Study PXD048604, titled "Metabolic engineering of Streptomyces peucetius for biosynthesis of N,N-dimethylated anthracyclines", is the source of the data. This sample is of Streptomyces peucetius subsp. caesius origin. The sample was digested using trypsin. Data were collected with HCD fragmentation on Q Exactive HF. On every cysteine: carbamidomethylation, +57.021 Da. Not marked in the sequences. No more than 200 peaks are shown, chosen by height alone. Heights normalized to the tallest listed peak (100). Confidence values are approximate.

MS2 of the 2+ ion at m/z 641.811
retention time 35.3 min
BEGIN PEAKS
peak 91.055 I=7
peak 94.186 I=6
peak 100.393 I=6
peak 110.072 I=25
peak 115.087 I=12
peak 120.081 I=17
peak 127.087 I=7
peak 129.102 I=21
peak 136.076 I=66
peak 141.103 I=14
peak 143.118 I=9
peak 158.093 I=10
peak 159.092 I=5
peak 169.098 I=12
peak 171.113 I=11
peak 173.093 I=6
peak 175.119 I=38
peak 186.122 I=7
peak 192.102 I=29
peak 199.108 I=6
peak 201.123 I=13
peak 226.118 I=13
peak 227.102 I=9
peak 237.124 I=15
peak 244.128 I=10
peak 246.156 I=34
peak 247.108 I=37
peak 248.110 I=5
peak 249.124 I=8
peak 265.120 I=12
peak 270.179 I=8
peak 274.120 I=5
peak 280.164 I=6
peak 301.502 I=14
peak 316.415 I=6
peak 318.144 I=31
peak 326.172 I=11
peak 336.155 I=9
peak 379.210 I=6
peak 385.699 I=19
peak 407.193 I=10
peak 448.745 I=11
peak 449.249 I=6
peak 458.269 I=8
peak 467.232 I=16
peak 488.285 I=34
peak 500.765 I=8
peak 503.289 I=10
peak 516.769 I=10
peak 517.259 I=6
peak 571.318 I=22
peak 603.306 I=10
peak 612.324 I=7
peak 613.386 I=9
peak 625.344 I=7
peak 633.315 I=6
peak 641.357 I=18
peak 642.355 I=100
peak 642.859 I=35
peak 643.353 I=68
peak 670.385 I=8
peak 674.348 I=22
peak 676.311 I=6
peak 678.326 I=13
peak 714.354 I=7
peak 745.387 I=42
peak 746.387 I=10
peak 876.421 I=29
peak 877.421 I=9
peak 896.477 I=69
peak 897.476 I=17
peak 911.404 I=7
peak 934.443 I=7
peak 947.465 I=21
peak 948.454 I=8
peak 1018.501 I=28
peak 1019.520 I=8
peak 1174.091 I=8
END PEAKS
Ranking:
#1 YTAAMAADIEAR [very strong, 99%]
Modified residues: none; Backbone bonds with an ion: 9 of 11; Organism: Streptomyces peucetius; Order taken from the database: Y1-T2, I9-E10
Fragment annotation: 136.076 imm. Y, 745.387 y7, 175.119 y1, 247.108 b2-H2O, 246.156 y2, 488.285 y4, 318.144 b3-H2O, 876.421 y8, 1018.501 y10, 674.348 y6, 947.465 y9, 237.124 a2, 226.118 int(TAA-H2O), 265.120 b2, 158.093 y1-NH3, 746.387 y7 13C, 407.193 b4, 244.128 int(TAA), 603.306 y5, 877.421 y8 13C, 336.155 b3, 173.093 int(TA), 274.120 int(AAM), 248.110 b2-H2O 13C